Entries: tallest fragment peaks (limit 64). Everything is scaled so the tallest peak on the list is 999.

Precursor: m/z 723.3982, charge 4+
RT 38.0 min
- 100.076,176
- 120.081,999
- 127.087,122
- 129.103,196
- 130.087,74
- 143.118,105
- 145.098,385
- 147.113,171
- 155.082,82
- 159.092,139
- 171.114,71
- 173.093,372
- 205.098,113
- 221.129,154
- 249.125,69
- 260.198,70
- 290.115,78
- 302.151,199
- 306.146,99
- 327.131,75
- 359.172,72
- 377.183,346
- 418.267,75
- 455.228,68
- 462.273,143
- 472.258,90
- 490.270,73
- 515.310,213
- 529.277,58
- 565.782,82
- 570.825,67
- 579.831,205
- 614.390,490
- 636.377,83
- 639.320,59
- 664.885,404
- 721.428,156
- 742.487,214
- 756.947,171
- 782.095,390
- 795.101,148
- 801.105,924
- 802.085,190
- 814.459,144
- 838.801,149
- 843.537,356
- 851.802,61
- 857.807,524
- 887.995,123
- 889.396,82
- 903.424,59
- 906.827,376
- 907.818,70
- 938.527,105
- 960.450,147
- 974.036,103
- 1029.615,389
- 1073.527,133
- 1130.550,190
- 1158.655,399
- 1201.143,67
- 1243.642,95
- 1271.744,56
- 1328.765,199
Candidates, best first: {"ATFGIGPGDKATFDALGIEWTKPVGTIK": 0.99}
Mods: none
Elemental formula: C134H208N32O39
Monoisotopic mass: 2889.5276 Da
Precursor error: +12.5 ppm
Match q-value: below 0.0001
Species: Methanococcus maripaludis
Measured neutral mass: 2889.564 Da
Residues the ladder does not order: A1-T2, P7-K10, P23-V24, G25-T26
Marked peaks: 120.081 immonium F | 801.105 y23(3+) | 857.807 y25(3+) | 614.390 y6 | 664.885 y12(2+) | 1158.655 y10 | 782.095 y22(3+) | 1029.615 y9 | 145.098 a2 | 906.827 y26(3+) | 173.093 b2 | 843.537 y8 | 377.183 b4 | 742.487 y7 | 515.310 y9(2+) | 579.831 y10(2+) | 1328.765 y12 | 302.151 b3-H2O | 129.103 y1-H2O | 756.947 y14(2+) | 147.113 y1 | 721.428 y13(2+) | 221.129 int. TF-CO | 838.801 y24(3+) | 814.459 y15(2+) | 462.273 a5 | 159.092 immonium W | 887.995 y16(2+) | 205.098 int. FG | 938.527 y17(2+) | 143.118 int. GI-CO | 974.036 y18(2+) | 306.146 int. TFG | 472.258 b5-H2O | 636.377 y11(2+) | 155.082 b2-H2O | 418.267 y4 | 327.131 int. GPGD | 130.087 y1-NH3 | 490.270 b5 | 359.172 b4-H2O | 171.114 int. GI | 260.198 y2 | 249.125 int. TF | 570.825 y10-H2O(2+) | 1201.143 y23(2+) | 529.277 b6-H2O | 1271.744 y11

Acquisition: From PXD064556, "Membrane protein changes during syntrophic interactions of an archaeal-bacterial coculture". Organisms in this study: Nitratidesulfovibrio vulgaris str. Hildenborough and Methanococcus maripaludis S2. The sample: material: whole cells; medium: CCMA medium, anaerobic, 37 °C; time: stationary phase. Peptides were produced with trypsin as the protease. Precursors were fragmented using HCD; instrument: Orbitrap Exploris 480.